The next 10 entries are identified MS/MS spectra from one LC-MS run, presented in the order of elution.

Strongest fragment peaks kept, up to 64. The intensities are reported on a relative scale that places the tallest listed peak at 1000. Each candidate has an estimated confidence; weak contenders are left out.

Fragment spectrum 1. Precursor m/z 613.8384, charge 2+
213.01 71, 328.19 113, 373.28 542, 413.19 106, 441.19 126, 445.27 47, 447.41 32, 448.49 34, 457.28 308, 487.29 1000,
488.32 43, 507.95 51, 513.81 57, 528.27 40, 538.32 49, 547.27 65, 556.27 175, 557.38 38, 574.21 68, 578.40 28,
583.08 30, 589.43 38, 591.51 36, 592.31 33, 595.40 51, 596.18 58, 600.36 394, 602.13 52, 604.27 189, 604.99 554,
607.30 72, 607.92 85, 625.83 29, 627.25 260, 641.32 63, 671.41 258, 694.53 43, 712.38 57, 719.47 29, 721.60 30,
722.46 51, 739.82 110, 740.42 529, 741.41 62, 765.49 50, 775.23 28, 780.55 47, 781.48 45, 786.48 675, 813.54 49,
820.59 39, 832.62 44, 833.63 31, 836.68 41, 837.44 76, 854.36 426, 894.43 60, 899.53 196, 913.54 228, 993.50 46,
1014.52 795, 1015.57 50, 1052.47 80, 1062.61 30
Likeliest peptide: LVDIDAINPTR
Confidence: 0.99
Identified fragments: y3+ +PTR 373.28, y4+ +N 487.29, y5+ +I 600.36, y6+ +A 671.41, y7+ +D 786.48, y8+ +I 899.53, y9+ +D 1014.52, b3+ +LVD 328.19, b4+ +I 441.19, b5+ +D 556.27, b6+ +A 627.25, b7+ +I 740.42, b8+ +N 854.36, b10+ +PT 1052.47, b5-H2O+ 538.32, b7-H2O+ 722.46, b8-NH3+ 837.44, a4+ 413.19, a5+ 528.27, a7+ 712.38, parent-H2O++ 604.99, y4+ M+1 488.32, b7+ M+1 741.41, y9+ M+1 1015.57

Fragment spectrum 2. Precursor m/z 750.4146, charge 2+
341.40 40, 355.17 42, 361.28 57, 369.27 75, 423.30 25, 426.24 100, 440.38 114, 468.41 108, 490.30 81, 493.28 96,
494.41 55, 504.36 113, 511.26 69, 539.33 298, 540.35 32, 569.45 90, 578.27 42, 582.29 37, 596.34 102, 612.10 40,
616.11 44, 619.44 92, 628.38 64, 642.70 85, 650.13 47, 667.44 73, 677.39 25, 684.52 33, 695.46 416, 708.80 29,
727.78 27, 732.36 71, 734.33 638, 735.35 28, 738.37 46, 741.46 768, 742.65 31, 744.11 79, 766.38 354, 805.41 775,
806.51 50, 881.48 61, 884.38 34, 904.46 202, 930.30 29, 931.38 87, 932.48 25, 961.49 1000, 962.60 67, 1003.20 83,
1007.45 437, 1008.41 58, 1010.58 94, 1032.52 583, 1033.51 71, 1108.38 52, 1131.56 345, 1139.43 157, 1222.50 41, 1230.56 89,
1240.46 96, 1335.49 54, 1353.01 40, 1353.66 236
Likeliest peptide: IGVVVAGVADEETLK
Confidence: 0.99
Identified fragments: y3+ +TLK 361.28, y4+ +E 490.30, y5+ +E 619.44, y6+ +D 734.33, y7+ +A 805.41, y8+ +V 904.46, y9+ +G 961.49, y10+ +A 1032.52, y11+ +V 1131.56, y12+ +V 1230.56, b4+ 369.27, b5+ +V 468.41, b6+ +A 539.33, b7+ +G 596.34, b8+ +V 695.46, b9+ +A 766.38, b10+ +D 881.48, b11+ +E 1010.58, b12+ +E 1139.43, b14+ +TL 1353.66, b7-H2O+ 578.27, b8-H2O+ 677.39, a5+ 440.38, a6+ 511.26, a8+ 667.44, parent-H2O++ 741.46, b6+ M+1 540.35, y6+ M+1 735.35, y7+ M+1 806.51, y9+ M+1 962.60, y10+ M+1 1033.51

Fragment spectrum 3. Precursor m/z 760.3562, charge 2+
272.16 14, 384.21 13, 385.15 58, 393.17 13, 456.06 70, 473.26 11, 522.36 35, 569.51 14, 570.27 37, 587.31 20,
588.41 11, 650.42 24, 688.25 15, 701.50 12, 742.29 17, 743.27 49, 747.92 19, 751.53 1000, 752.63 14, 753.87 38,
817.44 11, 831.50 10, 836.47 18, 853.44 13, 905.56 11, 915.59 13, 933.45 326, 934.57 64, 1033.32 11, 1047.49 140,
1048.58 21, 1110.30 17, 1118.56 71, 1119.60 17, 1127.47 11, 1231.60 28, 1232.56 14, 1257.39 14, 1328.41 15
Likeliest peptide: QC(+57.02)IANPWQEFAR
Confidence: 0.99
Identified fragments: y4+ 522.36, y5+ +Q 650.42, y7+ +PW 933.45, y8+ +N 1047.49, y9+ +A 1118.56, y10+ +I 1231.60, b3-NH3+ 385.15, b5-NH3+ 570.27, parent-H2O++ 751.53, y7+ M+1 934.57, y8+ M+1 1048.58, y9+ M+1 1119.60, y10+ M+1 1232.56

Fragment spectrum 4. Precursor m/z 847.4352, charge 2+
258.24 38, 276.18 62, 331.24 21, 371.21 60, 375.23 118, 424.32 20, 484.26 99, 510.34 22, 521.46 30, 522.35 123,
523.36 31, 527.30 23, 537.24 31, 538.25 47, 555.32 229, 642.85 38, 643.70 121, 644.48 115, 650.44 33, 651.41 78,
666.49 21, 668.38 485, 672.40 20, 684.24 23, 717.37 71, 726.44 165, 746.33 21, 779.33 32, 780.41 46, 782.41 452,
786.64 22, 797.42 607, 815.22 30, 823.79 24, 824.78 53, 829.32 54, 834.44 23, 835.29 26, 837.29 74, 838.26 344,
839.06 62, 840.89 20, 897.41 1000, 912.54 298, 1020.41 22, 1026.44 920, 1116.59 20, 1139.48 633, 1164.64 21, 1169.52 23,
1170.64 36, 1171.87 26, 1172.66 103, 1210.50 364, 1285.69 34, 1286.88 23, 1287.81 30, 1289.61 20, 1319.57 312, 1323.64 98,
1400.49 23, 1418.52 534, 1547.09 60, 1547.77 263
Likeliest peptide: LEQIALEDPYFVEK
Confidence: 0.99
Identified fragments: y2+ +EK 276.18, y3+ +V 375.23, y4+ +F 522.35, y6+ +PY 782.41, y7+ +D 897.41, y8+ +E 1026.44, y9+ +L 1139.48, y10+ +A 1210.50, y11+ +I 1323.64, y12++ +Q 726.44, b3+ +LEQ 371.21, b4+ +I 484.26, b5+ +A 555.32, b6+ +L 668.38, b7+ +E 797.42, b8+ +D 912.54, b10+ +PY 1172.66, b11+ +F 1319.57, b12+ +V 1418.52, b13+ +E 1547.77, y12-H2O++ 717.37, b5-H2O+ 537.24, b5-NH3+ 538.25, b6-H2O+ 650.44, b6-NH3+ 651.41, b7-H2O+ 779.33, b7-NH3+ 780.41, a5+ 527.30, parent-H2O++ 838.26, y4+ M+1 523.36

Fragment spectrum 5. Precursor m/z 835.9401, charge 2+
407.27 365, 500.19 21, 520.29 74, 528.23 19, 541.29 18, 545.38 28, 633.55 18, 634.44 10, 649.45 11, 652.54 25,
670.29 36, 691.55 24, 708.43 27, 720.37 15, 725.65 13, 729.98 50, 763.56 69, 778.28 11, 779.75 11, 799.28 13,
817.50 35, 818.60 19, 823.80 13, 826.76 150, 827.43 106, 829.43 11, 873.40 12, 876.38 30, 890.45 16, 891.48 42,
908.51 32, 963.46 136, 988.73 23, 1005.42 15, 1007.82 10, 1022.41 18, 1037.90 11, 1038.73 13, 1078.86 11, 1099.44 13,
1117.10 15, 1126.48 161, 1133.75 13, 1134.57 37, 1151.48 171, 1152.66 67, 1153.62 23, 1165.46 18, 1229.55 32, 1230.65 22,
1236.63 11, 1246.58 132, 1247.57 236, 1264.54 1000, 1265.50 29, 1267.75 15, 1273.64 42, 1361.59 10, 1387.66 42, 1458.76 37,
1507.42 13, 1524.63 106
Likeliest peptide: VLANFYSLNEIPYK
Confidence: 0.99
Identified fragments: y3+ +PYK 407.27, y4+ +I 520.29, y6+ +NE 763.56, y7+ +L 876.38, y8+ +S 963.46, y9+ +Y 1126.48, y10+ +F 1273.64, y11+ +N 1387.66, y12+ +A 1458.76, y12++ 729.98, b5+ 545.38, b6+ +Y 708.43, b8+ +SL 908.51, b10+ +NE 1151.48, b11+ +I 1264.54, b13+ +PY 1524.63, b6-NH3+ 691.55, b8-NH3+ 891.48, b10-NH3+ 1134.57, b11-H2O+ 1246.58, b11-NH3+ 1247.57, parent-H2O++ 826.76, b10+ M+1 1152.66, b11+ M+1 1265.50

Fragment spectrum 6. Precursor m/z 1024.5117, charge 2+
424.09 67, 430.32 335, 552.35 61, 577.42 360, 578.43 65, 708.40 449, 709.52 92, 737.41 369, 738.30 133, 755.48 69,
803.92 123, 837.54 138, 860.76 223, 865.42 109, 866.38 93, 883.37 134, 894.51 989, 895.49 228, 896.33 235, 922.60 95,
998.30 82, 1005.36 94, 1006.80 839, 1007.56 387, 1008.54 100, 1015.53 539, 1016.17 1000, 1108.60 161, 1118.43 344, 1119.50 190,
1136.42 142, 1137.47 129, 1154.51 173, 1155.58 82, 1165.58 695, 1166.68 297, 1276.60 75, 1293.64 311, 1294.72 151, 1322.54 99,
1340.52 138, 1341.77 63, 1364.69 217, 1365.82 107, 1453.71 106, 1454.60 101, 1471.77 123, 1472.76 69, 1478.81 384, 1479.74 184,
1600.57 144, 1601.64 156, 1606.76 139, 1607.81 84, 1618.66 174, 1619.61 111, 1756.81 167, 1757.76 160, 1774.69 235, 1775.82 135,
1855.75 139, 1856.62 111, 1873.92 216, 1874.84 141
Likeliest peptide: EQALQNAQGTLGEMFGVVR
Confidence: 0.99
Identified fragments: y4+ 430.32, y5+ +F 577.42, y6+ +M 708.40, y7+ +E 837.54, y8+ +G 894.51, y9+ +L 1007.56, y10+ +T 1108.60, y11+ +G 1165.58, y12+ +Q 1293.64, y13+ +A 1364.69, y14+ +N 1478.81, y15+ +Q 1606.76, y15++ 803.92, y16++ +L 860.76, y17++ +A 896.33, b7+ 755.48, b8+ +Q 883.37, b11+ +GTL 1154.51, b13+ +GE 1340.52, b14+ +M 1471.77, b15+ +F 1618.66, b18+ +GVV 1873.92, y12-NH3+ 1276.60, b4-H2O+ 424.09, b5-H2O+ 552.35, b7-H2O+ 737.41, b8-H2O+ 865.42, b14-H2O+ 1453.71, b15-NH3+ 1601.64, b17-H2O+ 1756.81, parent-H2O++ 1015.53, y5+ M+1 578.43, y6+ M+1 709.52, y8+ M+1 895.49, y9+ M+1 1008.54, b11+ M+1 1155.58, y11+ M+1 1166.68, y12+ M+1 1294.72, y13+ M+1 1365.82, b14-H2O+ M+1 1454.60, b14+ M+1 1472.76, y14+ M+1 1479.74, y15+ M+1 1607.81, b15+ M+1 1619.61, b17-H2O+ M+1 1757.76, b18+ M+1 1874.84

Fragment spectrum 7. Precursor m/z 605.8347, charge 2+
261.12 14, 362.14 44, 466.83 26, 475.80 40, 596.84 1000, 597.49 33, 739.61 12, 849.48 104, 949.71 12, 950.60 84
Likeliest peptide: LFTPIFVMSR
Confidence: 0.90
Identified fragments: y7+ 849.48, y8+ +T 950.60, y8++ 475.80, b2+ +LF 261.12, b3+ +T 362.14, b8+ 949.71, y8-H2O++ 466.83, parent-H2O++ 596.84

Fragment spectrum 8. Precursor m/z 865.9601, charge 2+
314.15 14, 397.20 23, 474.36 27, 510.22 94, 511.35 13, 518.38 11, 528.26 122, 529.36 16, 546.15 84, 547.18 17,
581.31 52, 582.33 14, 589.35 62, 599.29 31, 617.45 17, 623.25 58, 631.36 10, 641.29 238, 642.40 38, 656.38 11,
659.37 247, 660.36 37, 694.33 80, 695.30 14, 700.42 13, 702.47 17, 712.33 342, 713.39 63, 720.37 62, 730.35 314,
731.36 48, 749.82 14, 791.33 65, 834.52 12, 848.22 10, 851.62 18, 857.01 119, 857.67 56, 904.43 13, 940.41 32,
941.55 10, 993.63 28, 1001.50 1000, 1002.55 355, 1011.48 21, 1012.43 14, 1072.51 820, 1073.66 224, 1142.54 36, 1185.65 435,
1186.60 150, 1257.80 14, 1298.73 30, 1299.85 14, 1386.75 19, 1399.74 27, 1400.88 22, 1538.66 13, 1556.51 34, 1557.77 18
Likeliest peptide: MTVTLIAPIAMDEGLR
Confidence: 0.99
Identified fragments: y4+ 474.36, y5+ +D 589.35, y6+ +M 720.37, y7+ +A 791.33, y9+ +PI 1001.50, y10+ +A 1072.51, y11+ +I 1185.65, y12+ +L 1298.73, y13+ +T 1399.74, b5+ 546.15, b6+ +I 659.37, b7+ +A 730.35, b9+ +PI 940.41, b10+ +A 1011.48, b11+ +M 1142.54, b3-H2O+ 314.15, b5-H2O+ 528.26, b6-H2O+ 641.29, b7-H2O+ 712.33, b10-H2O+ 993.63, parent-H2O++ 857.01, b5-H2O+ M+1 529.36, b5+ M+1 547.18, b6-H2O+ M+1 642.40, b6+ M+1 660.36, b7+ M+1 731.36, b9+ M+1 941.55, y9+ M+1 1002.55, b10+ M+1 1012.43, y10+ M+1 1073.66, y11+ M+1 1186.60, y12+ M+1 1299.85, y13+ M+1 1400.88

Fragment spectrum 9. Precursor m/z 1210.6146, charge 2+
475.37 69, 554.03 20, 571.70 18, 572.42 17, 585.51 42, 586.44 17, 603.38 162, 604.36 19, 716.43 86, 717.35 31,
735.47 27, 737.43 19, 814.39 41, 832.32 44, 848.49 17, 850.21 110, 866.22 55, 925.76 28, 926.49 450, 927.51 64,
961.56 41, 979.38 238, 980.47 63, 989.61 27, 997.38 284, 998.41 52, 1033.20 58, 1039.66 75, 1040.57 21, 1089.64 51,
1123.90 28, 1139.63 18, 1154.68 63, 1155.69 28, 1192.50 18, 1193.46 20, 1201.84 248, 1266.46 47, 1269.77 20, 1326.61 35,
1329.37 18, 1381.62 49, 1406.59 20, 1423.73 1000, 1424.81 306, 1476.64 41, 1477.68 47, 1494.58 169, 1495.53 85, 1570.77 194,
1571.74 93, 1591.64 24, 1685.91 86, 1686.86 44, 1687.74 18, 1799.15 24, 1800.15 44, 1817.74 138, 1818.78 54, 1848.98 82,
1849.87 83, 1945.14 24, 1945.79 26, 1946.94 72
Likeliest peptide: ELLSEYDFPGDDLPLIQGSALK
Confidence: 0.99
Identified fragments: y5+ 475.37, y6+ +Q 603.38, y7+ +I 716.43, y9+ +PL 926.49, y10+ +L 1039.66, y11+ +D 1154.68, y13+ +GD 1326.61, y14+ +P 1423.73, y15+ +F 1570.77, y16+ +D 1685.91, y17+ +Y 1848.98, y18++ +E 989.61, y19++ +S 1033.20, y20++ +L 1089.64, b6+ 735.47, b7+ +D 850.21, b8+ +F 997.38, b11+ +PGD 1266.46, b12+ +D 1381.62, b13+ +L 1494.58, b14+ +P 1591.64, b16+ +LI 1817.74, b17+ +Q 1945.79, y6-H2O+ 585.51, b7-H2O+ 832.32, b8-H2O+ 979.38, b13-H2O+ 1476.64, parent-H2O++ 1201.84, y6+ M+1 604.36, y9+ M+1 927.51, b8-H2O+ M+1 980.47, b8+ M+1 998.41, y10+ M+1 1040.57, y11+ M+1 1155.69, y14+ M+1 1424.81, b13+ M+1 1495.53, y15+ M+1 1571.74, b16+ M+1 1818.78, y17+ M+1 1849.87

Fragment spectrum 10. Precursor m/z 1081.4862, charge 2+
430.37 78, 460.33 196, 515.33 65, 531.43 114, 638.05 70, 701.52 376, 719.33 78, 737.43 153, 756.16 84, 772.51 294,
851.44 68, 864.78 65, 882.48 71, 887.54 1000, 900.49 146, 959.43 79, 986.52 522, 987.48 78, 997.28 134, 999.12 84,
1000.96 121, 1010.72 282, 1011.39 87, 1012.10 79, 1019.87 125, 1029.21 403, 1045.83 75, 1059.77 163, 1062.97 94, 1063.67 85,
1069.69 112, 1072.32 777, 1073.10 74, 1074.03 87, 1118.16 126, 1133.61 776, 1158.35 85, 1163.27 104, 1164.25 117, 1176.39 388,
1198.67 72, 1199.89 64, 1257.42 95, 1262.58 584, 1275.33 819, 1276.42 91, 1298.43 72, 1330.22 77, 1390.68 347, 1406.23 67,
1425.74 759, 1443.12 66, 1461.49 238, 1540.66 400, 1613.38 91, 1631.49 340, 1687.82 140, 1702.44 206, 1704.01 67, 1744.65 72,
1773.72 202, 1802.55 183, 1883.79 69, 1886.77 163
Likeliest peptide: AAGC(+57.02)DFDYEFVDAGLAALEK
Confidence: 0.99
Identified fragments: y4+ 460.33, y5+ +A 531.43, y7+ +GL 701.52, y8+ +A 772.51, y9+ +D 887.54, y10+ +V 986.52, y11+ +F 1133.61, y12+ +E 1262.58, y13+ +Y 1425.74, y14+ +D 1540.66, y15+ +F 1687.82, y16+ +D 1802.55, y18++ +GC(+57.02) 1010.72, y19++ +A 1045.83, b7+ 737.43, b8+ +Y 900.49, b9+ +E 1029.21, b10+ +F 1176.39, b11+ +V 1275.33, b12+ +D 1390.68, b13+ +A 1461.49, b15+ +GL 1631.49, b16+ +A 1702.44, b17+ +A 1773.72, b18+ +L 1886.77, b7-H2O+ 719.33, b8-H2O+ 882.48, b9-H2O+ 1011.39, b10-H2O+ 1158.35, b11-H2O+ 1257.42, parent-H2O++ 1072.32, y10+ M+1 987.48, b11+ M+1 1276.42

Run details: The enzyme used for digestion was trypsin. MS instrument: LTQ Orbitrap | fragmentation: CID. Fragment masses are of low resolution, good to about 0.5 m/z.